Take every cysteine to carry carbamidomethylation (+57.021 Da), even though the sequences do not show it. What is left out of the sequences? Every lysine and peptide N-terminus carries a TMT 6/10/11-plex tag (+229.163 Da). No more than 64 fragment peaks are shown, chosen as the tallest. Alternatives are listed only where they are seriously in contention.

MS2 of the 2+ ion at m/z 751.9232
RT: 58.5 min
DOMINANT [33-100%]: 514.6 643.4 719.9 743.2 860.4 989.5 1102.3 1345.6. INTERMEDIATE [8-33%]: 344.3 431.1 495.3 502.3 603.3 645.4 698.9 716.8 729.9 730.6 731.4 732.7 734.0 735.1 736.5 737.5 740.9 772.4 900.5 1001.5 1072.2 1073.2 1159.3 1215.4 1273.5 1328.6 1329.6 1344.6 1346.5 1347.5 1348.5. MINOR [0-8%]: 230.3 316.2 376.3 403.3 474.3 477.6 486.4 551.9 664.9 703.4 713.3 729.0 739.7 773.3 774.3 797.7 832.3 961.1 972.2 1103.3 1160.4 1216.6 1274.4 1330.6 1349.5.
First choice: NSATQEELLLR
Certainty: near certain, 99%
Molecular formula: C61[13C]4H112N17[15N]O22
Calculated mass: 1501.8303 Da
Precursor error: +1.0 ppm
Intensity explained: 51%
Bond coverage: 10 of 10
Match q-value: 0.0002
Protein match: Glucose-fructose oxidoreductase domain-containing protein 2 (GFOD2, Q3B7J2)
Position in protein: 272-282
Taxon: Homo sapiens
Precursor neutral mass: 1501.832 Da
Residues the ladder does not order: none
What each peak is:
743.2	prec-18^2+
989.5	b7
514.6	y4
860.4	b6
643.4	y5
1102.3	b8
1215.4	b9
1001.5	y8
731.4	b5
1328.6	b10
431.1	b2
502.3	b3
344.3	b1
603.3	b4
772.4	y6
900.5	y7
1329.6	b10 isotope
403.3	a2
474.3	a3
773.3	y6 isotope
713.3	b5-18
832.3	a6
1103.3	b8 isotope
703.4	a5
316.2	a1

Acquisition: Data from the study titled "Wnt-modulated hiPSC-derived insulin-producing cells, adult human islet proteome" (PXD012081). The specimen is from Homo sapiens. The proteins underwent trypsin digestion. The measurements used Orbitrap Fusion as the mass spectrometer and CID for fragmentation. Fragment m/z values are accurate only to about 0.5.